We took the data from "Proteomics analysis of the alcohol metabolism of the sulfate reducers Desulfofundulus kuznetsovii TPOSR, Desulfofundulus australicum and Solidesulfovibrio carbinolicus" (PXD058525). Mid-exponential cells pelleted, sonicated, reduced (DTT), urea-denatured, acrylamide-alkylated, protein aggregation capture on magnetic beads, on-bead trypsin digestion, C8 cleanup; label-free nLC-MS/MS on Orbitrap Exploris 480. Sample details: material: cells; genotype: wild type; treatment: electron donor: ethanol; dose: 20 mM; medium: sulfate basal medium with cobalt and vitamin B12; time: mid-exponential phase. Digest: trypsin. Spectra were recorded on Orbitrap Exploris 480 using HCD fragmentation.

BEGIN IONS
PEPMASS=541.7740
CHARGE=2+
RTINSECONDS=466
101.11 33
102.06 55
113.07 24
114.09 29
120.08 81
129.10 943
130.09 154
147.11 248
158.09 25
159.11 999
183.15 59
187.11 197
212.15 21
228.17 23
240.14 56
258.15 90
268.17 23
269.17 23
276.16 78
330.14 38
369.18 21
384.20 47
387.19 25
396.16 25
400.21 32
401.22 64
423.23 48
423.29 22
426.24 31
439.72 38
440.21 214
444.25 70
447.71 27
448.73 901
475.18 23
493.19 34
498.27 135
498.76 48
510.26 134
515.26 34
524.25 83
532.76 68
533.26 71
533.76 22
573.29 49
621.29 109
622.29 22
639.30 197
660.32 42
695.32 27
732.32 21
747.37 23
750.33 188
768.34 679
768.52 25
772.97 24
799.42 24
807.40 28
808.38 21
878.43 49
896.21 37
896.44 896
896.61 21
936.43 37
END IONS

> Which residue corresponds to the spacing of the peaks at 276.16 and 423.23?
The peaks are 147.07 apart, matching phenylalanine (F) with residue mass 147.07.

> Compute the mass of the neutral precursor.
1081.533 Da, from (m/z − 1.00728) × 2.

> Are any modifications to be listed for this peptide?
No, none.

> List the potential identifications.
{"SVKEESFEK": 0.99}

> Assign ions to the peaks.
159.11 [a2] | 129.10 [y1-H2O] | 448.73 [y7^2+] | 896.44 [y7] | 768.34 [y6] | 147.11 [y1] | 440.21 [y7-NH3^2+] | 639.30 [y5] | 187.11 [b2] | 750.33 [y6-H2O] | 130.09 [y1-NH3] | 510.26 [y4] | 621.29 [y5-H2O] | 258.15 [y2-H2O] | 120.08 [imm. F] | 276.16 [y2] | 533.26 [precursor-NH3^2+] | 444.25 [b4] | 102.06 [imm. E] | 878.43 [y7-H2O] | 573.29 [b5] | 423.23 [y3] | 660.32 [b6] | 439.72 [y7-H2O^2+] | 936.43 [b8] | 101.11 [imm. K] | 426.24 [b4-H2O] | 807.40 [b7] | 387.19 [int. KEE] | 228.17 [int. VK] | 369.18 [int. KEE-H2O]

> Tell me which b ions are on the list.
b2, b4, b5, b6, b7 and b8.

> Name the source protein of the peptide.
Exodeoxyribonuclease 7 small subunit (xseB, A0A4P6HN23, Solidesulfovibrio carbinolicus), residues 2 to 10.

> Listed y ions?
y1, y2, y3, y4, y5, y6 and y7.